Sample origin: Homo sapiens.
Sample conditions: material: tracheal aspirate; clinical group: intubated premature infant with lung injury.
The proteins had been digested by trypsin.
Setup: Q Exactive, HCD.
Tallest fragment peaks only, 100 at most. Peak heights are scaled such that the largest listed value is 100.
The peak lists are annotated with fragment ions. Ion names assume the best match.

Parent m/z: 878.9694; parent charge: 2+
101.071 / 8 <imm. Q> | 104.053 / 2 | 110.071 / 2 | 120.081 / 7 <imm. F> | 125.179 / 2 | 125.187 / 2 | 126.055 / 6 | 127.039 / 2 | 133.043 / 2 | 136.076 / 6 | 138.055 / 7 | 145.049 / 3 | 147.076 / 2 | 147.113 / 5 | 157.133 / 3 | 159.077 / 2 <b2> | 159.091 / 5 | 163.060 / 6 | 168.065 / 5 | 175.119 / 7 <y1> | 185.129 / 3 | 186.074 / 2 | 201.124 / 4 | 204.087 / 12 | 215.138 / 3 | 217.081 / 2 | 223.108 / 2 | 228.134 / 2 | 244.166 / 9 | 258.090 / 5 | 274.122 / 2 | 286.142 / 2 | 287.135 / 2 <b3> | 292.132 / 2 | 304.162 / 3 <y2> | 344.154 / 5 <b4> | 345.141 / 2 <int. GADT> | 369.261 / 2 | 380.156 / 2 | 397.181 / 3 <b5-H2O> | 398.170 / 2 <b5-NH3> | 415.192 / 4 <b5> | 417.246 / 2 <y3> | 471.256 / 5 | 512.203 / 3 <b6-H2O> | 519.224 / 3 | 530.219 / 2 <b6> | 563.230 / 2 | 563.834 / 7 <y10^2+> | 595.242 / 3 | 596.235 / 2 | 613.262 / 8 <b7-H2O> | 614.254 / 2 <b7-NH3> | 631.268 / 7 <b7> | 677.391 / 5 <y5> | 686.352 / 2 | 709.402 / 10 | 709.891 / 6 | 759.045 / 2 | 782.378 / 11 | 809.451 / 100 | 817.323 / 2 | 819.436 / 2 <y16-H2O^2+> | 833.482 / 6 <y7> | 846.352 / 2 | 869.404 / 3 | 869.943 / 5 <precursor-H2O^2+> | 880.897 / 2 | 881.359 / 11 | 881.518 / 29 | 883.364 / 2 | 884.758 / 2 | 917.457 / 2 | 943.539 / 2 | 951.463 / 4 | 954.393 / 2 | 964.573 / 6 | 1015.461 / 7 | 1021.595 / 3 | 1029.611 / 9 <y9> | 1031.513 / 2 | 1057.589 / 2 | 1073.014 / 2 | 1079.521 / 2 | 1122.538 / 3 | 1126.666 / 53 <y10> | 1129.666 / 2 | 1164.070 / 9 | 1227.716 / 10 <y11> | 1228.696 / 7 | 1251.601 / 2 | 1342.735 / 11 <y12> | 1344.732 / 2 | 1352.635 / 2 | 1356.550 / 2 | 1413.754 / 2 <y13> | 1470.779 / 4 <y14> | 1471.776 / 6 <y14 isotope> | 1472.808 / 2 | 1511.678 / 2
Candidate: TGQGADTPPVGVFIIER
Certainty: very strong, 99%
Formula: C78H125N21O25
Calculated monoisotopic mass: 1755.9155 Da
Precursor mass error: +4.9 ppm
Share of listed intensity explained: 33%
Bonds covered: 12 of 16
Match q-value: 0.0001
Protein: Cadherin-1 (CDH1, P12830)
Residues: 193-209
Organism: Homo sapiens
Cleavage: one end was not made by the enzyme